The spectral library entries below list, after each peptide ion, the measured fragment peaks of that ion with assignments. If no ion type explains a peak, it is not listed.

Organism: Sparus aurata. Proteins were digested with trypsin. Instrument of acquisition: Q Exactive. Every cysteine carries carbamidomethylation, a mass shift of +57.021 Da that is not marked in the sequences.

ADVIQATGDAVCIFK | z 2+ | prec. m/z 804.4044
120.080 70 Imm-F
129.102 37 y(1)-H2O
147.112 30 y(1)
187.070 13 b(2)
242.148 29 internal IQ
258.143 21 a(3)
274.102 13 internal TGD
286.138 100 b(3)
294.179 20 y(2)
399.221 18 b(4)
567.292 32 y(4)
596.292 19 y(11)-H2O^2
737.393 23 y(6)
852.418 12 y(7)
909.445 41 y(8)
1010.492 53 y(9)
1081.528 62 y(10)
1192.566 36 y(11)-NH3
1209.590 29 y(11)
Probability correct: 90%

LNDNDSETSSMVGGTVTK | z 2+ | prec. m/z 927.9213
129.102 16 y(1)-H2O
228.135 40 b(2)
230.077 20 internal ND
248.160 41 y(2)
343.161 24 b(3)
347.230 22 y(3)
448.278 15 y(4)
459.147 24 internal NDND
562.320 100 y(6)
661.387 61 y(7)
792.429 21 y(8)
879.463 33 y(9)
966.491 51 y(10)
1067.542 74 y(11)
1196.585 32 y(12)
1283.618 34 y(13)
1284.619 44 y(13) 13C
1398.632 22 y(14)
Probability correct: 99%